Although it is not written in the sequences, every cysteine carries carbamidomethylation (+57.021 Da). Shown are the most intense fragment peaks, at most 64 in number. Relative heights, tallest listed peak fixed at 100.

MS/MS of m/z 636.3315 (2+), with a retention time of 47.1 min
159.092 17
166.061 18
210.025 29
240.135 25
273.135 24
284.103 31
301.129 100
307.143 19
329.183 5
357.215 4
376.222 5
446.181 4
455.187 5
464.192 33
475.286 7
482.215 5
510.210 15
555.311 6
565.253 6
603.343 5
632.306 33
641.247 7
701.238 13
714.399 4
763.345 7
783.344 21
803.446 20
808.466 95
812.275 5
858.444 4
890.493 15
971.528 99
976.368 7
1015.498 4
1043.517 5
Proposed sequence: YHYPRPATGPL (confidence 90%)
PTMs: none; Elemental formula: C60H86N16O15; Error: +2.0 ppm; Backbone bonds with an ion: 3 of 10; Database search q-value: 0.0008; Protein: Uncharacterized protein (LOC106570873, A0ABM3CXL7); Position in protein: 2616-2626; Species: Salmo salar; Precursor neutral mass: 1270.648 Da; Order taken from the database: Y1-H2, P4-R5, P6-L11
Annotation: y6 at 555.311 | y8 at 808.466 | y9 at 971.528 | b2 at 301.129 | b3 at 464.192 | b3-H2O at 446.181 | a2 at 273.135

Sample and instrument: Biological source: Salmo salar. Conditions of this sample: material: blood plasma. Proteolysis was carried out with trypsin. Analysis was carried out on Q Exactive.